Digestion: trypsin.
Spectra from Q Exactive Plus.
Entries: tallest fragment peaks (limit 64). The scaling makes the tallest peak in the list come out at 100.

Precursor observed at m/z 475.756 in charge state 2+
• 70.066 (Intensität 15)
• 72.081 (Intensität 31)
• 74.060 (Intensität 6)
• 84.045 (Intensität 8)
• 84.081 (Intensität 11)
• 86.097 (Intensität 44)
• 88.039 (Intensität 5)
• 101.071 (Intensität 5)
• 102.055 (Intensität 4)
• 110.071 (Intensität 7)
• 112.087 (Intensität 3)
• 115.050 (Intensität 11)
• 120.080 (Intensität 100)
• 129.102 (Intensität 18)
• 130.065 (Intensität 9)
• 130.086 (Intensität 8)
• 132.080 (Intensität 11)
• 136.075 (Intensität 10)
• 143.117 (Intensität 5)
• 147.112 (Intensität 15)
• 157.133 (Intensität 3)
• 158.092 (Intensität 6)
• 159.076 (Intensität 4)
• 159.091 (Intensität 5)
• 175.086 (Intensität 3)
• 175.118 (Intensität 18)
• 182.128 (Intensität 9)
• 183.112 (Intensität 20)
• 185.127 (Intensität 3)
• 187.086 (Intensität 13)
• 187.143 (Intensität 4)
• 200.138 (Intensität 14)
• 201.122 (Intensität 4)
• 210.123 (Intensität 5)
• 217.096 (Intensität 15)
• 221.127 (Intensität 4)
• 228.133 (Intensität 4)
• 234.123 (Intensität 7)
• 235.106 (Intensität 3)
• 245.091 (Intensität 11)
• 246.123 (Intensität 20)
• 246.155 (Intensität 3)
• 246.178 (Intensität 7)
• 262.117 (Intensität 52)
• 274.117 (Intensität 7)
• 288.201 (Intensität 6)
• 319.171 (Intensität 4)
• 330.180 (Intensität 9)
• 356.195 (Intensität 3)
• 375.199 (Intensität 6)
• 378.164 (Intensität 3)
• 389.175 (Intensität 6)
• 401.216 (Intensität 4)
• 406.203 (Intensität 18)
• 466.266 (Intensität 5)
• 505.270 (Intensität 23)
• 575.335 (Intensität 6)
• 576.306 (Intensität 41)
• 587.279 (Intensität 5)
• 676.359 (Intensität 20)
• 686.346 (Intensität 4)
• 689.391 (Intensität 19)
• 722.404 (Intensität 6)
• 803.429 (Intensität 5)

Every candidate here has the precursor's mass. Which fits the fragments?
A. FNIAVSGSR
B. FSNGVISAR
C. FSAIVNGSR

A. b and y ions matched: 9 for A, 4 for B and 4 for C.

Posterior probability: 0.99
Ions assigned: imm V 72.081; imm L/I 86.097; imm R-NH3 112.087; imm F 120.080; int(IA-CO) 157.133; y1-NH3 158.092; y1 175.118; int(IA) 185.127; int(NI-CO) 200.138; int(NI) 228.133; a2 234.123; b2-NH3 245.091; b2 262.117; y3 319.171; b3 375.199; y4-NH3 389.175; y4 406.203; y5 505.270; y6 576.306; y7 689.391; y8 803.429